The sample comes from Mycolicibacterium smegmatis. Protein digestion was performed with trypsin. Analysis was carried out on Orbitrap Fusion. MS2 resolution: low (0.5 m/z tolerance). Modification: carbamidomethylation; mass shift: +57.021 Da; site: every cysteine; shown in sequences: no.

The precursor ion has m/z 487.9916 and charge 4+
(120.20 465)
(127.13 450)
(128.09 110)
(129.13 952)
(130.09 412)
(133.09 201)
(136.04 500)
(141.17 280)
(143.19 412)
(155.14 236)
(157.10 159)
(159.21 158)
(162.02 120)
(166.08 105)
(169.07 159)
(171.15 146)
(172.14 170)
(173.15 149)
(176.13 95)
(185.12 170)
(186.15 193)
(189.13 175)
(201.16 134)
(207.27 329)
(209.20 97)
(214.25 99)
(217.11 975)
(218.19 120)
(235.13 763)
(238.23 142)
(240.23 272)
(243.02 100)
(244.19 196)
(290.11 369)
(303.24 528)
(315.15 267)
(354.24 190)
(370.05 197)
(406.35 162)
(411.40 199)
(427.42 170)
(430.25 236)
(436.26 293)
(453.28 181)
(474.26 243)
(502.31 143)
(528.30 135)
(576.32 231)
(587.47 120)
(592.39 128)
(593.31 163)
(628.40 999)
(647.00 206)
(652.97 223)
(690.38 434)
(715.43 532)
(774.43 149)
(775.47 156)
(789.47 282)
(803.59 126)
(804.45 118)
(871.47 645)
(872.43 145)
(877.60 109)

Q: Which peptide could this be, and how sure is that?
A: GPQQPHPPFCIGGSGEKR - 99%

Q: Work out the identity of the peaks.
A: y2+ 303.24 | imm(F) 120.20 | a2+ 127.13 | y7+ 690.38 | b2+ 155.14 | y5+ 576.32 | y12++ 652.97 | b4+ or b8-H2O++ 411.40 | y1-H2O+ 157.10 | y8+ 803.59

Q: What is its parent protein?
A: Luciferase-like protein (MSMEI_6285, I7GFT1), residues 192 to 209 (shared; other genes: 1).

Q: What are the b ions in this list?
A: b2.